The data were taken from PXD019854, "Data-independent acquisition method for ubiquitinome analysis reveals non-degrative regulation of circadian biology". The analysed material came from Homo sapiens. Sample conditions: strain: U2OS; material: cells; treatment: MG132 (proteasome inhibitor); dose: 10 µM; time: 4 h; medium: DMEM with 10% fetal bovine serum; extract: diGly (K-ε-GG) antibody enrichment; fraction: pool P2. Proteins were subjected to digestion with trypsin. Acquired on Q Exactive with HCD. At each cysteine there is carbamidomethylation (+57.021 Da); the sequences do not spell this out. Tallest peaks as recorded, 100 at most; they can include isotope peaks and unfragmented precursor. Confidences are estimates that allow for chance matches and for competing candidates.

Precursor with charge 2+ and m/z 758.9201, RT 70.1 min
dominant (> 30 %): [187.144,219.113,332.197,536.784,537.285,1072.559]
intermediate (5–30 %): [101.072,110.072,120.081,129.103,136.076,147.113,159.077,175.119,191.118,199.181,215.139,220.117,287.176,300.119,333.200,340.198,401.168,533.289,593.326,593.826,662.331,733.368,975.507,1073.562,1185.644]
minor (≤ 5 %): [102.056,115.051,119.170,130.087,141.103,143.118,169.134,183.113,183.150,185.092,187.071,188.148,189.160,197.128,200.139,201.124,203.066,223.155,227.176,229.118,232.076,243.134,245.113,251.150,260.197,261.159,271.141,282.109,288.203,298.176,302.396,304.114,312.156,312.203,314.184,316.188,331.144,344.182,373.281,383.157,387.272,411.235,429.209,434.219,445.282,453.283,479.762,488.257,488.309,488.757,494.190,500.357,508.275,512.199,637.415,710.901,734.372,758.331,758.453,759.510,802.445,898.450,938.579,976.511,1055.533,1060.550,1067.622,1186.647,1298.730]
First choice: AFILPK[GG]AEVCVR, probability 0.99
PTMs: a diglycine remnant of ubiquitin on K6; Formula: C68H113N19O18S; Calculated mass: 1515.8232 Da; Share of listed intensity explained: 67%; Bond coverage: 9 of 11; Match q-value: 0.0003; Taxon: Homo sapiens; Precursor neutral mass: 1515.826 Da; Order not fixed by the main ion series: A1-F2, C10-V11
Assignments: 175.119 y1, 434.219 y3, 533.289 y4, 662.331 y5, 733.368 y6, 975.507 y7, 488.257 y7^2, 1072.559 y8, 536.784 y8^2, 1185.644 y9, 593.326 y9^2, 1298.730 y10, 219.113 b2, 332.197 b3, 445.282 b4, 1055.533 y8-NH3, 314.184 b3-H2O, 191.118 a2, 199.181 int(IL-CO), 201.124 int(EV-CO), 227.176 int(IL), 229.118 int(EV), 261.159 int(FI), 312.203 int(PK[GG]-CO), 340.198 int(PK[GG]), 411.235 int(PK[GG]A), 453.283 int(LPK[GG]), 102.056 imm(E), 120.081 imm(F), 220.117 b2 isotope, 333.200 b3 isotope, 488.757 y7^2 isotope, 537.285 y8^2 isotope, 593.826 y9^2 isotope, 734.372 y6 isotope, 976.511 y7 isotope, 1073.562 y8 isotope, 1186.647 y9 isotope